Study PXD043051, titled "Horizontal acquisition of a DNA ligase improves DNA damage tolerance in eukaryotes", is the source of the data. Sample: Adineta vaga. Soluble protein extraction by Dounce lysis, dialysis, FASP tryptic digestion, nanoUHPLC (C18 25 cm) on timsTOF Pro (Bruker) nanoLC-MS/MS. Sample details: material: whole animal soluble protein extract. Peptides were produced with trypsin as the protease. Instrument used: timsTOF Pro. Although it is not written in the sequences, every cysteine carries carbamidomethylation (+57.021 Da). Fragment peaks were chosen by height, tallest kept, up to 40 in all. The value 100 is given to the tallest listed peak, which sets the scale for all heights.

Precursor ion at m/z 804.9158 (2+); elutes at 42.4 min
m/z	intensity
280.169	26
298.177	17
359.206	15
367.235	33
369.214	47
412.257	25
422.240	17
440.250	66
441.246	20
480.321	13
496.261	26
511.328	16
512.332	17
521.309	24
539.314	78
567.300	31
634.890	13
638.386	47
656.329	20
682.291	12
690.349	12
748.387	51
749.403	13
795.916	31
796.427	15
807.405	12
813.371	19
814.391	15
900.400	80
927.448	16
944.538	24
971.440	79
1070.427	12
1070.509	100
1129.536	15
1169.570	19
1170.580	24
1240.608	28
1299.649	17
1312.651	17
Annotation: y3 at 359.206, y4 at 496.261, y5 at 567.300, y7 at 813.371, y8 at 900.400, y9 at 971.440, y10 at 1070.509, y11 at 1169.570, y12 at 1240.608, y13^2 at 656.329, b3 at 298.177, b4 at 369.214, b5 at 440.250, b6 at 539.314, b7 at 638.386, b3-H2O at 280.169, b5-H2O at 422.240, b6-H2O at 521.309, a5 at 412.257, a6 at 511.328, p-H2O^2 at 795.916, y11 iso1 at 1170.580
What it could be:
  PSIAAVVASMDAHPSR - 0.99
Modified residues: none; Mass error: +5.0 ppm; Intensity explained: 72%; Cleavages seen: 10 of 15; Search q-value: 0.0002